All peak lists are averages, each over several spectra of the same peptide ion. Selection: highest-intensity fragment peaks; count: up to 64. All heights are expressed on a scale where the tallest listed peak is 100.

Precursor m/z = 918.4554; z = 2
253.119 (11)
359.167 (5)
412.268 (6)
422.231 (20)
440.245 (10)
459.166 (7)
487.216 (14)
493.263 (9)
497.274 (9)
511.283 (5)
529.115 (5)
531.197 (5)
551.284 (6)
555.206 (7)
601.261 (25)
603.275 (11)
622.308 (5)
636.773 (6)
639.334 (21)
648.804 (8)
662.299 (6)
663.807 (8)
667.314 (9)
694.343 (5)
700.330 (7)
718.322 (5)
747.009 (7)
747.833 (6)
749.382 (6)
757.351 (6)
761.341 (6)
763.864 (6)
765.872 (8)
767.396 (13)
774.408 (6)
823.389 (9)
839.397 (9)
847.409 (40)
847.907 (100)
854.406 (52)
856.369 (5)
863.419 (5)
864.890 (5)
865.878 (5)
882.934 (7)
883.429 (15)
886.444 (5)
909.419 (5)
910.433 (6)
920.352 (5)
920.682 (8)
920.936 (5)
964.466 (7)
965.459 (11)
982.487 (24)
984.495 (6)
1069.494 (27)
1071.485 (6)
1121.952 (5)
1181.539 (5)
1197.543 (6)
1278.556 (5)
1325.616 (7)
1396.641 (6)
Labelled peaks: 253.119 y2; 487.216 y4; 601.261 y5; 700.330 y6; 757.351 y7; 1069.494 y10; 1197.543 y11; 1325.616 y12; 1396.641 y13; 847.409 y16++; 882.934 y17++; 440.245 b5; 511.283 b6; 639.334 b7; 767.396 b8; 854.406 b9; 982.487 b10; 422.231 b5-H2O; 493.263 b6-H2O; 622.308 b7-NH3; 749.382 b8-H2O; 964.466 b10-H2O; 965.459 b10-NH3; 909.419 p-H2O++; 883.429 y17++ iso1
Suggested sequence: AAPSIAQQSQPGVNYAPH (0.99)
PTMs: none; Molecular formula: C80H122N24O26; Calculated mass: 1834.8962 Da; Explained intensity: 51%; Cleavages seen: 13 of 17

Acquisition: Derived from Zea mays. Acquired with CID fragmentation.